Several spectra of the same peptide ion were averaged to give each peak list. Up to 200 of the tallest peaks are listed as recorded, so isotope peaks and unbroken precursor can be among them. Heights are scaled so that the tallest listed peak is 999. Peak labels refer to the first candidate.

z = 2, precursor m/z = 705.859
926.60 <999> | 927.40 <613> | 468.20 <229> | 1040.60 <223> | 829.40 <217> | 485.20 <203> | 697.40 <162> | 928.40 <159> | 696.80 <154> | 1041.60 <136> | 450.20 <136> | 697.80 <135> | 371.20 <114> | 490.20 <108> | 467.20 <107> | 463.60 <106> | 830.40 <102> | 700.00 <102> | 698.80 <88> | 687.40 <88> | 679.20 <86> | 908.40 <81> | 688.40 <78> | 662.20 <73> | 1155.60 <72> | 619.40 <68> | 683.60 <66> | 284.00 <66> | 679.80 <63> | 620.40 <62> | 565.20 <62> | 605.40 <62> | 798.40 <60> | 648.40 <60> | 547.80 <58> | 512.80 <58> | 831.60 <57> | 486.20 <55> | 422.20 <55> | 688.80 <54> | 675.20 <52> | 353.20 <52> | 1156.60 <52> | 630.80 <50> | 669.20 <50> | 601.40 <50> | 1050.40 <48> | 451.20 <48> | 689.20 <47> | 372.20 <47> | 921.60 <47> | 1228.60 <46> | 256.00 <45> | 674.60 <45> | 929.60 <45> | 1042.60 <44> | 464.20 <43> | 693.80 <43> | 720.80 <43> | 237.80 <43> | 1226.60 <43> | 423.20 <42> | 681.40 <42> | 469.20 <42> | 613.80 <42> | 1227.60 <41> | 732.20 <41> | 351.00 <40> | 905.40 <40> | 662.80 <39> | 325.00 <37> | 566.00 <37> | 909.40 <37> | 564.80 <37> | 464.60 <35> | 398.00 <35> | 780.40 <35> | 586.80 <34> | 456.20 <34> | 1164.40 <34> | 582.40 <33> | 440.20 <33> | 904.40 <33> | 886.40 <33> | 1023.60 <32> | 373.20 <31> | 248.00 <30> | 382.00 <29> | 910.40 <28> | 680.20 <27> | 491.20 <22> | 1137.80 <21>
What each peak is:
490.20 → y4
619.40 → y5 +E
829.40 → y7 +PL
926.60 → y8 +P
1040.60 → y9 +N
1155.60 → y10 +D
1226.60 → y11 +A
256.00 → b3 +SPA
371.20 → b4 +D
485.20 → b5 +N
582.40 → b6 +P
679.20 → b7 +P
1050.40 → b10 +LEE
601.40 → y5-H2O
908.40 → y8-H2O
1023.60 → y9-NH3
353.20 → b4-H2O
467.20 → b5-H2O
468.20 → b5-NH3
565.20 → b6-NH3
904.40 → b9-NH3
696.80 → prec-H2O++
469.20 → b5-NH3 M+1
486.20 → b5 M+1
491.20 → y4 M+1
830.40 → y7 M+1
927.40 → y8 M+1
1041.60 → y9 M+1
1156.60 → y10 M+1
1227.60 → y11 M+1
Putative IDs:
* SPADNPPLEEITK - confident, 99%
PTMs: none; Intensity explained: 55%; Bond coverage: 9 of 12; Protein: Prostamide/prostaglandin F synthase (prxl2b, Q6NV24); Residues: 166-178; Species: Danio rerio

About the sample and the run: The biological material was derived from Danio rerio. The spectra were recorded with CID fragmentation. Fragment tolerance: 0.5 m/z.